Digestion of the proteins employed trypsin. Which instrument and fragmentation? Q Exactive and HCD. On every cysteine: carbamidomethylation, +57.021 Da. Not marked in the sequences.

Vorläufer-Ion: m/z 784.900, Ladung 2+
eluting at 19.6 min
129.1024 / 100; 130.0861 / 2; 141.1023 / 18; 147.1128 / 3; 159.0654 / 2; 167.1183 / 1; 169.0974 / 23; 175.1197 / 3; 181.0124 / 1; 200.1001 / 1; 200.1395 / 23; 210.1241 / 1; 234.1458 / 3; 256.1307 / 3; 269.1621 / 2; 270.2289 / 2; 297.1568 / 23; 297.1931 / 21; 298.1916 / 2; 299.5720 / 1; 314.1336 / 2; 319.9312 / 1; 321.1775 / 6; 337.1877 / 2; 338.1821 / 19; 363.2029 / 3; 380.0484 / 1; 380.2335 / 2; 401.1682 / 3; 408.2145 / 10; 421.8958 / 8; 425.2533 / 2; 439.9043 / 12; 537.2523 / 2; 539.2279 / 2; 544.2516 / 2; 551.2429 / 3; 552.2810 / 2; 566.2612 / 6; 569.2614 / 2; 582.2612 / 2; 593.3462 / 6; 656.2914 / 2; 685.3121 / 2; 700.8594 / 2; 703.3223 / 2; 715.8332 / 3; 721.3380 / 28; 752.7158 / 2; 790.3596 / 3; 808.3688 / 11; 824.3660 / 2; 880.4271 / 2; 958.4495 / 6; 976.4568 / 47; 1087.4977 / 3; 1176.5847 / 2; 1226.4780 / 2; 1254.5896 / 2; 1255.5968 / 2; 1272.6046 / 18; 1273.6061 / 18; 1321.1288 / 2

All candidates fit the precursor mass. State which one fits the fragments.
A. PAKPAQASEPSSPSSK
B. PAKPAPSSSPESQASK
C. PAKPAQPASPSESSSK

It is C, PAKPAQPASPSESSSK.

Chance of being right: 0.99
Ion assignments:
147.1128 y1+ +K
234.1458 y2+ +S
321.1775 y3+ +S
408.2145 y4+ +S
537.2523 y5+ +E
721.3380 y7+ +PS
808.3688 y8+ +S
976.4568 y10+ +PA
1272.6046 y13+ +PAQ
700.8594 y14++ +K
169.0974 b2+ +PA
297.1931 b3+ +K
593.3462 b6+ +PAQ
129.1024 y1-H2O+
130.0861 y1-NH3+
703.3223 y7-H2O+
790.3596 y8-H2O+
958.4495 y10-H2O+
1087.4977 y11-NH3+
544.2516 y11-NH3++
1254.5896 y13-H2O+
1255.5968 y13-NH3+
141.1023 a2+
200.1395 int(AK)
256.1307 int(PAS)
297.1568 int(PAQ)
314.1336 int(PSE)
401.1682 int(SPSE)
425.2533 int(KPAQ)
552.2810 int(PAQPAS)
569.2614 int(PASPSE)
1273.6061 y13+ M+1